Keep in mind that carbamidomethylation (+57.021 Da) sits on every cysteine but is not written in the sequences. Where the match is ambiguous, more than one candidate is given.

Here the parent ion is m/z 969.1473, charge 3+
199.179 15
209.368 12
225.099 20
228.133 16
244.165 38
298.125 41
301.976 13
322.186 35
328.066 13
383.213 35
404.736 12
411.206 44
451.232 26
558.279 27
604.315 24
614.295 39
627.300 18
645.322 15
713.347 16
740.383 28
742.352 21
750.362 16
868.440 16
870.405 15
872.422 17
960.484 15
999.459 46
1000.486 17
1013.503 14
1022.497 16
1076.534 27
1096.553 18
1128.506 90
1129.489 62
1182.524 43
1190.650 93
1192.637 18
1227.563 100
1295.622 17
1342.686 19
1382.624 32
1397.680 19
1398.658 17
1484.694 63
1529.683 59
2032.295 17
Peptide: ASFANIIETEFVVSGLVEEQQYEFR
Assignment confidence: secure
Mods: none | Mass error: +0.7 ppm | Share of listed intensity explained: 37% | Backbone bonds with an ion: 12 of 24 | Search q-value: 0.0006 | Protein's organism: Danio rerio
Identified fragments:
199.179 15 unknown
209.368 12 unknown
225.099 20 unknown
228.133 16 unknown
244.165 38 unknown
298.125 41 unknown
301.976 13 unknown
322.186 35 y2
328.066 13 unknown
383.213 35 unknown
404.736 12 unknown
411.206 44 unknown
451.232 26 y3
558.279 27 unknown
604.315 24 b6
614.295 39 y4
627.300 18 unknown
645.322 15 unknown
713.347 16 unknown
740.383 28 unknown
742.352 21 y5
750.362 16 unknown
868.440 16 unknown
870.405 15 y6
872.422 17 unknown
960.484 15 unknown
999.459 46 y7
1000.486 17 unknown
1013.503 14 unknown
1022.497 16 unknown
1076.534 27 b10
1096.553 18 unknown
1128.506 90 y8
1129.489 62 unknown
1182.524 43 unknown
1190.650 93 unknown
1192.637 18 unknown
1227.563 100 y9
1295.622 17 unknown
1342.686 19 unknown
1382.624 32 unknown
1397.680 19 y11
1398.658 17 unknown
1484.694 63 y12
1529.683 59 unknown
2032.295 17 unknown

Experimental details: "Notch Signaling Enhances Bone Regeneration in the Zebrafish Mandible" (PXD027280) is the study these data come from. The material is from Danio rerio. The study asks how Notch signaling affects bone regeneration after mandibular injury in zebrafish, using pharmacological Notch inhibition and conditional transgenic Notch stimulation. Proteomics of the regenerating mandible tissue was used to examine how Notch shapes the metabolic landscape of the callus. The sample: material: regenerating mandible tissue. Digested with trypsin. MS instrument: Q Exactive HF. The peak lists were processed by MaxQuant, which moves fragments of known charge to their 1+ m/z.